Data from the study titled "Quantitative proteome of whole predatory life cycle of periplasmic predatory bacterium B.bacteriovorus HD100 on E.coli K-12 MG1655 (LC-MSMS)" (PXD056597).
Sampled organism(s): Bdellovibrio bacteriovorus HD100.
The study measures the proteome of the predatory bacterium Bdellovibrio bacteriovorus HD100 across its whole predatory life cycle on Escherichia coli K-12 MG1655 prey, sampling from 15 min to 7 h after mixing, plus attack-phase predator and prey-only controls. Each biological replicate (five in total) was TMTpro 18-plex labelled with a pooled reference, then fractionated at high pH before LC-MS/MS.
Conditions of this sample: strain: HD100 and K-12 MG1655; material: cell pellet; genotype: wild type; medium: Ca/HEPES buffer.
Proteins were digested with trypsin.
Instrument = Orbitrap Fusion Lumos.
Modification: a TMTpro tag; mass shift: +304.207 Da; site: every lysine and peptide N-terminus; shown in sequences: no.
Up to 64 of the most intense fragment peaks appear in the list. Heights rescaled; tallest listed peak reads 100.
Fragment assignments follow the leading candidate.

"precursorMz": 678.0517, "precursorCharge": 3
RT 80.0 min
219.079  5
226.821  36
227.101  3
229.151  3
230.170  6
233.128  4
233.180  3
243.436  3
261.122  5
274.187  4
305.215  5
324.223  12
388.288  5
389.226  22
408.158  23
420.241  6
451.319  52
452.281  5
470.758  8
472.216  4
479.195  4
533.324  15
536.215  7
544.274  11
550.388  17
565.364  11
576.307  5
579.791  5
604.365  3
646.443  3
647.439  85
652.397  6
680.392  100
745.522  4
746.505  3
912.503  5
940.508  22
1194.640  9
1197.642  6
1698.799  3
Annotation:
451.319  y1+ +K
550.388  y2+ +V
647.439  y3+ +P
324.223  y3++
746.505  y4+ +V
420.241  b1+ +D
533.324  b2+ +L
680.392  b3+ +F
940.508  b5+ +PY
652.397  a3+
219.079  int. M(ox)A
233.128  int. PY-CO
261.122  int. PY
408.158  int. PYM(ox)
479.195  int. PYM(ox)A
536.215  int. PYM(ox)AG
305.215  intact tag
Peptide: DLFPYM(ox)AGAVPVK
Confidence: firm
Elemental formula: C83[13C]14H152N16[15N]4O24S
Monoisotopic mass: 2031.1360 Da
Precursor mass error: -1.3 ppm
Cleavages seen: 8 of 12
Protein's organism: Bdellovibrio bacteriovorus
Stretches of unproven order: P4-Y5, M6-A9